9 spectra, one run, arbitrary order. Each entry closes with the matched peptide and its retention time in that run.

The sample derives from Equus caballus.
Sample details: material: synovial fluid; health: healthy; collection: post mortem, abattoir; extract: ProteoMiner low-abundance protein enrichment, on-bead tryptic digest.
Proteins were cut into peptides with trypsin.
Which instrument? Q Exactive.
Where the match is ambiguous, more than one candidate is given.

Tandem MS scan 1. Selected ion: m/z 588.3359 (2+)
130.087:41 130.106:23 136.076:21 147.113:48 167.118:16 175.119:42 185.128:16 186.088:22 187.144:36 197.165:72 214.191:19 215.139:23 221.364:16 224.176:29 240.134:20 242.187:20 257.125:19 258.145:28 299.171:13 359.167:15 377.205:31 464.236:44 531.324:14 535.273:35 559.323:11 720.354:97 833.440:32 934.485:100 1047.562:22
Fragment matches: 147.113 y1+ | 377.205 y3+ | 464.236 y4+ | 535.273 y5+ | 720.354 y7+ | 833.440 y8+ | 934.485 y9+ | 1047.562 y10+ | 242.187 b2+ | 130.087 y1-NH3+ | 258.145 y2-H2O+ | 224.176 b2-H2O+ | 214.191 a2+ | 186.088 int GQ | 187.144 int IT-CO | 215.139 int IT | 257.125 int GQA | 299.171 int IGQ
Best match: KITIGQASTEK, probability 0.99
Eluted at 18.6 min

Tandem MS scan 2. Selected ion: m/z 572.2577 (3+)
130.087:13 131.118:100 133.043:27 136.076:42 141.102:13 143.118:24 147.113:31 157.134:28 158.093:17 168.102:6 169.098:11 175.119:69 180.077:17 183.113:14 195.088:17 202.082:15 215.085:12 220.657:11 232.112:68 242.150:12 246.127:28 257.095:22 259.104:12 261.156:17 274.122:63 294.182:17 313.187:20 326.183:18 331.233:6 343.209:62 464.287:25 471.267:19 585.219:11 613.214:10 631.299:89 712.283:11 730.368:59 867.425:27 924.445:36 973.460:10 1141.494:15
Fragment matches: 175.119 y1+ | 343.209 y3+ | 471.267 y4+ | 730.368 y6+ | 867.425 y7+ | 924.445 y8+ | 1141.494 y10+ | 274.122 b2+ | 158.093 y1-NH3+ | 326.183 y3-NH3+ | 246.127 a2+ | 141.102 int PA-CO | 169.098 int PA | 195.088 int GH | 202.082 int SN | 259.104 int SNG | 133.043 Imm-C(cam)
Best match: LC(+57.02)VSNGC(+57.02)GHVC(+57.02)QPAR, probability 0.99
Eluted at 21.1 min

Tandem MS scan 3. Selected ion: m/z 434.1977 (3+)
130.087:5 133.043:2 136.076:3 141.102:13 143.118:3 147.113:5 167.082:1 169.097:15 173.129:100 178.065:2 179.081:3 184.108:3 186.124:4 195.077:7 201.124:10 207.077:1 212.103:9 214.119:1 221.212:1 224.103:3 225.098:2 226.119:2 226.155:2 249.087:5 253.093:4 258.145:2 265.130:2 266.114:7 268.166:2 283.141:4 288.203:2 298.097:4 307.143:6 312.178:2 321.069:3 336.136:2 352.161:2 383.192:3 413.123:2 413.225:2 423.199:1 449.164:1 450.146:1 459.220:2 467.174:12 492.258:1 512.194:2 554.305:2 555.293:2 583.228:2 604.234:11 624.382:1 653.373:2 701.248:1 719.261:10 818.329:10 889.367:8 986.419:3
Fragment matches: 147.113 y1+ | 307.143 y2+ | 467.174 y3+ | 604.234 y4+ | 719.261 y5+ | 818.329 y6+ | 889.367 y7+ | 986.419 y8+ | 201.124 b2+ | 130.087 y1-NH3+ | 449.164 y3-H2O+ | 450.146 y3-NH3+ | 701.248 y5-H2O+ | 173.129 a2+ | 141.102 int PA-CO | 169.097 int PA | 184.108 int NP-CO | 212.103 int NP | 225.098 int DH-CO | 253.093 int DH | 268.166 int PAV | 283.141 int NPA | 298.097 int HC(+57.02) | 321.069 int C(+57.02)C(+57.02) | 352.161 int VDH | 383.192 int PAVD | 413.123 int DHC(+57.02) | 423.199 int AVDH | 512.194 int VDHC(+57.02) | 133.043 Imm-C(cam)
Best match: SINPAVDHC(+57.02)C(+57.02)K, probability 0.99
Eluted at 17.6 min

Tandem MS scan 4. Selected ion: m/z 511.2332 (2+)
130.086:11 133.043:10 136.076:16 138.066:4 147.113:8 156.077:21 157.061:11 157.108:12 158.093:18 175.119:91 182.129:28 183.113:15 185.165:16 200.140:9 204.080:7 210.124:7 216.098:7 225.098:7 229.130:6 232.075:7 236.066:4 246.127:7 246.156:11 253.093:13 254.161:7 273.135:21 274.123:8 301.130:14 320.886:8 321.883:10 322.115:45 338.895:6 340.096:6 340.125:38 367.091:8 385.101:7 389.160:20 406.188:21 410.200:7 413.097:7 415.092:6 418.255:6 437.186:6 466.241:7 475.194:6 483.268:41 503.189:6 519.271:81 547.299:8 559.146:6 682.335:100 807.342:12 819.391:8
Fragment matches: 175.119 y1+ | 246.156 y2+ | 406.188 y3+ | 519.271 y4+ | 682.335 y5+ | 819.391 y6+ | 410.200 y6++ | 340.125 b3+ | 503.189 b4+ | 157.108 y1-H2O+ | 158.093 y1-NH3+ | 229.130 y2-NH3+ | 389.160 y3-NH3+ | 322.115 b3-H2O+ | 475.194 a4+ | 204.080 int C(+57.02)A-CO | 225.098 int DH-CO | 232.075 int C(+57.02)A | 246.127 int IC(+57.02)-CO | 253.093 int DH | 273.135 int HY-CO | 274.123 int IC(+57.02) | 301.130 int HY | 437.186 int YIC(+57.02) | 133.043 Imm-C(cam) | 136.076 Imm-Y
Best match: SDHYIC(+57.02)AR, probability 0.90
Eluted at 16.9 min

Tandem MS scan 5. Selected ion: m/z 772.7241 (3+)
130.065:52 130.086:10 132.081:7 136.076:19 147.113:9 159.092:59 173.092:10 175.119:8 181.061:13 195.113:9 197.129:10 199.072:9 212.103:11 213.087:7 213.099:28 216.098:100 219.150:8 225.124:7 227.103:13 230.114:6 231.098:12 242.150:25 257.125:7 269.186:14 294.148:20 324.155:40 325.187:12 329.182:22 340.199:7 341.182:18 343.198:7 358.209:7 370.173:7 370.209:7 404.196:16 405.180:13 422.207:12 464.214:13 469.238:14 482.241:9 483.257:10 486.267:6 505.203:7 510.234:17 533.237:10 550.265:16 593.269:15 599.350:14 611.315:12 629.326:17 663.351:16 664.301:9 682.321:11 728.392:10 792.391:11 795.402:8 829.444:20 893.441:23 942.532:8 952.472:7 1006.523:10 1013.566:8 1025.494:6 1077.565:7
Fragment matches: 147.113 y1+ | 294.148 y2+ | 422.207 y3+ | 550.265 y4+ | 663.351 y5+ | 792.391 y6+ | 893.441 y7+ | 1006.523 y8+ | 1077.565 y9+ | 216.098 b2+ | 329.182 b3+ | 629.326 b6+ | 952.472 b9+ | 130.086 y1-NH3+ | 358.209 y3-CH4SO+ | 404.196 y3-H2O+ | 405.180 y3-NH3+ | 486.267 y4-CH4SO+ | 533.237 y4-NH3+ | 599.350 y5-CH4SO+ | 728.392 y6-CH4SO+ | 829.444 y7-CH4SO+ | 942.532 y8-CH4SO+ | 1013.566 y9-CH4SO+ | 199.072 b2-NH3+ | 611.315 b6-H2O+ | 173.092 int TA | 195.113 int PP | 212.103 int QT-H2O | 213.087 int TE-H2O | 227.103 int PE | 230.114 int QT | 231.098 int TE | 242.150 int QL | 257.125 int QQ | 324.155 int PPE | 325.187 int LQT-H2O | 343.198 int LQT | 370.209 int QLQ | 510.234 int PPEW | 682.321 int PPEWTA | 159.092 Imm-W
Best match: SQLQTAPPEWTALTEIQQM(+15.99)K, probability 0.99
Eluted at 55.7 min

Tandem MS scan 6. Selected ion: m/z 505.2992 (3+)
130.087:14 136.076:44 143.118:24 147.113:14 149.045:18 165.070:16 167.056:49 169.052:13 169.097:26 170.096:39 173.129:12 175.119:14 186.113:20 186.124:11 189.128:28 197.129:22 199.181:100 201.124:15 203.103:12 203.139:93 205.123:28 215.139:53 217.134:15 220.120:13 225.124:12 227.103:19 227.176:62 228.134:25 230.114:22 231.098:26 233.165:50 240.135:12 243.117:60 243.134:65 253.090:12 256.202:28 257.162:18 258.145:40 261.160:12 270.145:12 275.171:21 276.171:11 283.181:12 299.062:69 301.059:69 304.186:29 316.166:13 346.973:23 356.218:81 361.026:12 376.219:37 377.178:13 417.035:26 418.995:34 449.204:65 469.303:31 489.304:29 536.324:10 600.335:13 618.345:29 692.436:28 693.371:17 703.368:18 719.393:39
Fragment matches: 147.113 y1+ | 275.171 y2+ | 376.219 y3+ | 489.304 y4+ | 618.345 y5+ | 719.393 y6+ | 227.176 b2+ | 356.218 b3+ | 469.303 b4+ | 130.087 y1-NH3+ | 257.162 y2-H2O+ | 258.145 y2-NH3+ | 600.335 y5-H2O+ | 199.181 a2+
Best match: IIELLNVTELTQK, probability 0.99
Eluted at 57.5 min

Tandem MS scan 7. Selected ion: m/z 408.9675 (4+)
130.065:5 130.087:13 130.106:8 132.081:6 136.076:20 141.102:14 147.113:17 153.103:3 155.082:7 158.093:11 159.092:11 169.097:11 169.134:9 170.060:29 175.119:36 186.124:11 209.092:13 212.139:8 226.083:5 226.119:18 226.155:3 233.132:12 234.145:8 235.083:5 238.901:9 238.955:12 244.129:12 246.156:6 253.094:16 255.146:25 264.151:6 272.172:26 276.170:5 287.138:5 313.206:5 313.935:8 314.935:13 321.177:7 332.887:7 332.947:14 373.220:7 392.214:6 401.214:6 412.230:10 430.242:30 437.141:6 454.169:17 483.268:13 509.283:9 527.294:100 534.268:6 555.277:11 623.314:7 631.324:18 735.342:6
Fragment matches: 175.119 y1+ | 272.172 y2+ | 373.220 y3+ | 430.242 y4+ | 527.294 y5+ | 264.151 y5++ | 631.324 y12++ | 244.129 b2+ | 158.093 y1-NH3+ | 255.146 y2-NH3+ | 412.230 y4-H2O+ | 509.283 y5-H2O+ | 226.119 b2-H2O+ | 141.102 int PA-CO | 155.082 int PG | 169.097 int PA | 226.155 int KP | 253.094 int HD | 454.169 int SNHD
Best match: DKKPALSNHDPGTPR, probability 0.99
Eluted at 15.4 min

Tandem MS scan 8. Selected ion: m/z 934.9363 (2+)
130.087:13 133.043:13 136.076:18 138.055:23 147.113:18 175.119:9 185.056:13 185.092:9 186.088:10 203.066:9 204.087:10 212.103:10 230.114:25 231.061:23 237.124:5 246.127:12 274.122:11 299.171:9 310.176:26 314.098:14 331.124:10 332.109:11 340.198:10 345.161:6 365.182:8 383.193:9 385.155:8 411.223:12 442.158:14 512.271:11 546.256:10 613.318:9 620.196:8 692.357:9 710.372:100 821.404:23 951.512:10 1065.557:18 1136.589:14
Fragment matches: 147.113 y1+ | 310.176 y2+ | 411.223 y3+ | 512.271 y4+ | 613.318 y5+ | 710.372 y6+ | 951.512 y8+ | 1065.557 y9+ | 1136.589 y10+ | 231.061 b2+ | 332.109 b3+ | 620.196 b5+ | 130.087 y1-NH3+ | 692.357 y6-H2O+ | 821.404 y7-NH3+ | 314.098 b3-H2O+ | 442.158 b4-H2O+ | 203.066 a2+ | 186.088 int AN | 212.103 int TQ-H2O | 230.114 int TQ | 246.127 int C(+57.02)L-CO | 274.122 int C(+57.02)L | 299.171 int LAN | 345.161 int C(+57.02)LA | 133.043 Imm-C(cam) | 136.076 Imm-Y
Best match: DDTQC(+57.02)LANLQPTTTYK, probability 0.99
Eluted at 41.9 min

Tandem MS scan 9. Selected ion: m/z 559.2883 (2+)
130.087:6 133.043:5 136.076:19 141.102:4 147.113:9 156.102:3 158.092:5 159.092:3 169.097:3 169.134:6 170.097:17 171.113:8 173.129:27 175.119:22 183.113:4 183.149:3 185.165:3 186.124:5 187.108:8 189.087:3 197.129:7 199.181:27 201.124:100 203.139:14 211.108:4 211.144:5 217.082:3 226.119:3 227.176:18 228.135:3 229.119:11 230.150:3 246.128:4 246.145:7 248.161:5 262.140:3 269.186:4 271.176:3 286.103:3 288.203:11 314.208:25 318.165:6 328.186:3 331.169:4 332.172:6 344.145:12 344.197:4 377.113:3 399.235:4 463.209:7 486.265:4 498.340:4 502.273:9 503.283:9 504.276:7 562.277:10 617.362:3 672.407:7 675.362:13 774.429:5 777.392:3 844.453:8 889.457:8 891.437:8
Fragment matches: 175.119 y1+ | 463.209 y3+ | 562.277 y4+ | 675.362 y5+ | 774.429 y6+ | 889.457 y7+ | 229.119 b2+ | 344.145 b3+ | 158.092 y1-NH3+ | 211.108 b2-H2O+ | 201.124 a2+ | 328.186 int IDV | 133.043 Imm-C(cam)
Best match: DIDVLVC(+57.02)QR, probability 0.99
Eluted at 41.5 min